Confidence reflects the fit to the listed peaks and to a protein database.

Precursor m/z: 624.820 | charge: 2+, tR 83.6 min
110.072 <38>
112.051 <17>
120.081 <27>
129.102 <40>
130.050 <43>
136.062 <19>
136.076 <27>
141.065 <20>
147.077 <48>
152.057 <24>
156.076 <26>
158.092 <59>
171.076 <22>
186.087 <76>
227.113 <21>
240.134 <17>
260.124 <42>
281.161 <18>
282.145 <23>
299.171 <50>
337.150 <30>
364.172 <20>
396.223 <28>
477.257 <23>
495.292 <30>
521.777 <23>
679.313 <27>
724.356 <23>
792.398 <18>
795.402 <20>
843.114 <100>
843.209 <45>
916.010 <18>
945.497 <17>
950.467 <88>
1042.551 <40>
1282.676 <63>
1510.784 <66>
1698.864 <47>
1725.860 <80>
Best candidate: NALSALSDLHAH
Confidence: almost certain, 99%
Elemental formula: C53H85N17O18
Theoretical neutral mass: 1247.6258 Da
Bond coverage: 8 of 11
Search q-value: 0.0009
Organism: Homo sapiens
Observed mass: 1247.625 Da
Order not shown by the fragments: N1-A2, S4-A5, S7-D8
Peak annotations: 156.076 (y1), 227.113 (y2), 364.172 (y3), 477.257 (y4), 679.313 (y6), 792.398 (y7), 950.467 (y9), 186.087 (b2), 299.171 (b3), 281.161 (b3-H2O), 282.145 (b3-NH3), 158.092 (a2), 110.072 (imm. H)

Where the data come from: Organism(s): Homo sapiens. No digest: the peptides were measured without adding a protease.